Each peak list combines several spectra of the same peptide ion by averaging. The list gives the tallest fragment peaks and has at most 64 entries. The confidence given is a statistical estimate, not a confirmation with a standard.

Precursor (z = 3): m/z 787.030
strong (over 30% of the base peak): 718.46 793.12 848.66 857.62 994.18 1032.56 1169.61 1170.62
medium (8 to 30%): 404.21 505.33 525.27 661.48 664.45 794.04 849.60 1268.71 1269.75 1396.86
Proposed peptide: LTC[+57.0215]GDVEGMQVHANEGGVTQTR
How sure: 90%
Calculated monoisotopic mass: 2358.0692 Da | Cleavages seen: 9 of 21
Fragment annotation: 404.21 (y3 or a4); 505.33 (y4); 661.48 (y6); 664.45 (b12++); 718.46 (y7); 793.12 (y15++); 848.66 (y16-H2O++); 857.62 (y16++); 1032.56 (y10); 1169.61 (y11); 1170.62 (y11 isotope); 1268.71 (y12); 1269.75 (y12 isotope); 1396.86 (y13)

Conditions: The sample originates from Zea mays. Fragmentation = HCD. Fragment masses are of low resolution, good to about 0.5 m/z.